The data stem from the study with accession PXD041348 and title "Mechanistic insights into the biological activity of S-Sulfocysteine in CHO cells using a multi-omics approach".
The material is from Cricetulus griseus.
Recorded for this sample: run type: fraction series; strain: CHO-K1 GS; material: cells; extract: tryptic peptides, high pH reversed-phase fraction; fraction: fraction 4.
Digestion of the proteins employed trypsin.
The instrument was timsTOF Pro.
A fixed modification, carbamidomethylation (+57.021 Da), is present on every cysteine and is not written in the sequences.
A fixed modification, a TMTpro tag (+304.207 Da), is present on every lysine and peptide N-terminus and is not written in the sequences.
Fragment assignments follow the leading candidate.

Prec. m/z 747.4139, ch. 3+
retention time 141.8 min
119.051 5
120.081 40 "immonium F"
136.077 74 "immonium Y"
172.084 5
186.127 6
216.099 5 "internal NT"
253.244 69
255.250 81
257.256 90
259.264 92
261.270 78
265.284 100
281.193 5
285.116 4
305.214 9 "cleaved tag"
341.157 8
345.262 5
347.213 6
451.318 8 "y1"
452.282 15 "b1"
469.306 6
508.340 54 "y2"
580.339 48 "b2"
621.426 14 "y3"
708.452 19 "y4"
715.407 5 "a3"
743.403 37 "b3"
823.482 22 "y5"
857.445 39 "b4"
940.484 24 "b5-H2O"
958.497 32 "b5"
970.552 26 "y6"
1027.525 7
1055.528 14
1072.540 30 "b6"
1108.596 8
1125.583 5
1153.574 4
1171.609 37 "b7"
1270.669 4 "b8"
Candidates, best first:
1. FQYNTNVVFDSLGK: 0.99
Bond coverage: 13 of 13 | Neutral mass: 2239.220 Da | Order not fixed by the main ion series: none